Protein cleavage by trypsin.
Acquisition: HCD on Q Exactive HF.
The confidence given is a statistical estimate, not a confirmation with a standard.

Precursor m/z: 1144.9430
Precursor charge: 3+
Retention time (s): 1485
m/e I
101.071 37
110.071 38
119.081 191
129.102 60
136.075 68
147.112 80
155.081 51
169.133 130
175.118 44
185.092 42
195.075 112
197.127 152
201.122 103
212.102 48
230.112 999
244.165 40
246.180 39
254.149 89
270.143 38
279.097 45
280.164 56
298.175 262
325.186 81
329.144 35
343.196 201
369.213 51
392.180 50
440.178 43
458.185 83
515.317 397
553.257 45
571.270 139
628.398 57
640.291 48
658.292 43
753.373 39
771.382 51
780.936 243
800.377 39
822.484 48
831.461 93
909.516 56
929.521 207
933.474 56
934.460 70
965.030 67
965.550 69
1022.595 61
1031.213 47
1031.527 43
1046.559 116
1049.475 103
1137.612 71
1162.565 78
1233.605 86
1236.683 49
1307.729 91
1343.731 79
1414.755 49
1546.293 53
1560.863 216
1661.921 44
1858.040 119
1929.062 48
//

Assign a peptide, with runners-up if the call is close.
TQLPSGSELSLYDIAPVTPGVAVDLSH(cam)IPTAVK (fairly high)

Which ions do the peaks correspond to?
230.112 is b2, 515.317 is y5, 298.175 is internal LPS, 780.936 is y15(2+), 1560.863 is y15, 929.521 is y18(2+), 343.196 is b3, 197.127 is internal PV, 571.270 is internal PSGSEL, 169.133 is internal PV-28, 1858.040 is y18, 201.122 is y4-17(2+), 831.461 is y16(2+), 1307.729 is y12, 254.149 is internal PGV, 458.185 is internal PSGSE, 325.186 is b3-18, 147.112 is y1, 1137.612 is y10, 136.075 is Y immonium, 965.030 is y19(2+), 1022.595 is y9, 129.102 is y1-18, 628.398 is y6, 280.164 is internal LPS-18, 909.516 is y8, 155.081 is internal PG, 369.213 is internal APVT, 392.180 is internal LYD, 1236.683 is y11, 212.102 is b2-18, 822.484 is y7, 1929.062 is y19, 279.097 is internal YD, 1661.921 is y16, 185.092 is internal PS, 800.377 is b8, 246.180 is y2, 270.143 is internal PTA, 110.071 is H immonium, 101.071 is Q immonium, 329.144 is internal PSGS

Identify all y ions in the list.
y1, y2, y5, y6, y7, y8, y9, y10, y11, y12, y15, y16, y18 and y19.